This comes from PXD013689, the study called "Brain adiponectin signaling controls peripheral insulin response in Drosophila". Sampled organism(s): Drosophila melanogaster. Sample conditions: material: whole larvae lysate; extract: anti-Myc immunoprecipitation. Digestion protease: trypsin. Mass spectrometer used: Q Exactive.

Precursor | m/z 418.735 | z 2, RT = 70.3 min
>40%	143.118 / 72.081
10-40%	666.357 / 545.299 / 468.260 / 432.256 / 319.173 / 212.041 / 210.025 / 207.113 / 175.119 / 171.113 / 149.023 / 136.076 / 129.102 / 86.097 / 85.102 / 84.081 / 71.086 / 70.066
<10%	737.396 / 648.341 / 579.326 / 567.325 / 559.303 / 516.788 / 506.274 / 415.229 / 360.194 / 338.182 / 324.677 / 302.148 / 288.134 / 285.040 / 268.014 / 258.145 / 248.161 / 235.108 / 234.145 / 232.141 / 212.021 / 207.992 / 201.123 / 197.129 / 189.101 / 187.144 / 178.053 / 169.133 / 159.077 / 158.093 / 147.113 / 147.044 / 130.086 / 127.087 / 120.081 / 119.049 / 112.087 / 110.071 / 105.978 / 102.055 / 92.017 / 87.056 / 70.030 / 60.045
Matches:
1. VASFLSGR (very high)
Mods: none
Chemical formula: C37H61N11O11
Intensity explained: 60%
Cleavages seen: 7 of 7
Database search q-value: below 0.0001
Neutral mass: 835.455 Da
Residues whose order the peaks leave open: none
Matched peaks: imm(S) at 60.05, imm(V) at 72.08, imm(L/I) at 86.10, imm(R-NH3) at 112.09, imm(F) at 120.08, a2 at 143.12, y1-NH3 at 158.09, int AS at 159.08, b2 at 171.11, y1 at 175.12, int LS at 201.12, int SF-CO at 207.11, y2 at 232.14, int SF at 235.11, b3 at 258.15, y3-NH3 at 302.15, y3 at 319.17, y6-H2O 2+ at 324.68, y7-H2O 2+ at 360.19, y4-NH3 at 415.23, y4 at 432.26, y5 at 579.33, y6-H2O at 648.34, y6 at 666.36, y7 at 737.40